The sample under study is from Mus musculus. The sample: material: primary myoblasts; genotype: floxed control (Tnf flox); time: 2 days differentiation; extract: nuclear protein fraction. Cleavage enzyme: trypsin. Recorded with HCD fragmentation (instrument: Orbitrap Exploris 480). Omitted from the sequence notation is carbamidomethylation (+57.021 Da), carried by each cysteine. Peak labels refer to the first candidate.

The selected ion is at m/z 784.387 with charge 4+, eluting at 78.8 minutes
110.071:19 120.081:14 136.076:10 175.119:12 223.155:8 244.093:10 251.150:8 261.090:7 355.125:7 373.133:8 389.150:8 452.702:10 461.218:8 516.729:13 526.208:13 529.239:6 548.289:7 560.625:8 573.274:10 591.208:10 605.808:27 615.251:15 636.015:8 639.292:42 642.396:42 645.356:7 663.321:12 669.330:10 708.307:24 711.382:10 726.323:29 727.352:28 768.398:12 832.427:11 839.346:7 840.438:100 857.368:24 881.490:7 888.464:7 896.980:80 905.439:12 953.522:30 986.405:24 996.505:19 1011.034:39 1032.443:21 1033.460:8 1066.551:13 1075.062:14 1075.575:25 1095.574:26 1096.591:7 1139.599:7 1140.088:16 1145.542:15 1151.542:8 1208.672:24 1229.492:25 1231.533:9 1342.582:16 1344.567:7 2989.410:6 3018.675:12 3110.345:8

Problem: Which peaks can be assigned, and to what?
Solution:
175.119  y1
642.396  y6
605.808  y10++
663.321  y11++
727.352  y12++
840.438  y14++
560.625  y14+++
896.980  y15++
953.522  y16++
636.015  y16+++
1011.034  y17++
1075.062  y18++
1139.599  y19++
526.208  b4
639.292  b5
726.323  b6
857.368  b7
986.405  b8
1229.492  b10
615.251  b10++
1342.582  b11
905.439  b15++
888.464  y15-NH3++
1066.551  y18-NH3++
708.307  b6-H2O
839.346  b7-H2O
244.093  internal-QD
261.090  internal-ME
355.125  internal-EQD-H2O
373.133  internal-EQD
389.150  internal-CDI
110.071  immonium H

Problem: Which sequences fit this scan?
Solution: HCDILSMEQDLLILQDHCRDPAISVR (very strong)

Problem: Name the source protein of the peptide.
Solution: Condensin-2 complex subunit D3 (Ncapd3, Q6ZQK0), residues 566 to 591.

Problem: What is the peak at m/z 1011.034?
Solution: That peak, m/z 1011.034, is y17++: the last 17 residues (DLLILQDHCRDPAISVR), charge 2+.